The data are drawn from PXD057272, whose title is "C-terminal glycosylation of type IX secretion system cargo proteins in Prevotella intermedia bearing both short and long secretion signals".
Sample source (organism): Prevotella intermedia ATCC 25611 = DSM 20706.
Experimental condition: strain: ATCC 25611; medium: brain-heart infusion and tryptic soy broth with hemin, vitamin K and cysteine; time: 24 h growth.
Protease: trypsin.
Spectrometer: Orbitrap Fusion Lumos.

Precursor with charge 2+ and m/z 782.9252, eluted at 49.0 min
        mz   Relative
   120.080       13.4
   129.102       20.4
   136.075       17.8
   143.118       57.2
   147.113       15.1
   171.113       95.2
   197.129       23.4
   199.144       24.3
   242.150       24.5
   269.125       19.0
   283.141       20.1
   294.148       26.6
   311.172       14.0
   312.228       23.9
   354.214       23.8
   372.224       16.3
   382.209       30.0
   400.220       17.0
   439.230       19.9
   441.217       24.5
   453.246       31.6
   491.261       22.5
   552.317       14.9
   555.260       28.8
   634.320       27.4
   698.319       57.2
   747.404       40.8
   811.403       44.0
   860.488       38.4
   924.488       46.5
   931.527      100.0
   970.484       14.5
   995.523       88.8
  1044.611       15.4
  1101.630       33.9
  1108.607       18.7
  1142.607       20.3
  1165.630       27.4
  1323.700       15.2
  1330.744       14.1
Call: VAAGTGIALLE[+14.0157]NFM[+15.9949]K (confidence 90%)
PTMs: methylation on E11 and oxidation on M14 | Molecular formula: C70H117N17O21S | Calculated monoisotopic mass: 1563.8331 Da | Error: +1.8 ppm | Cleavages seen: 12 of 14 | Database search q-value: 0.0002
Ions assigned: y8-64 931.527, b2 171.113, y8 995.523, a2 143.118, y5 698.319, y7 924.488, y6 811.403, y6-64 747.404, y7-64 860.488, y10-64 1101.630, b5-18 382.209, y4 555.260, y5-64 634.320, y10 1165.630, y2 294.148, b3 242.150, y3 441.217, y4-64 491.261, y1-18 129.102, b6-18 439.230, y9 1108.607, b5 400.220, a5 372.224, y9-64 1044.611, y12 1323.700, y1 147.113, b7-18 552.317, y13-64 1330.744, imm F 120.080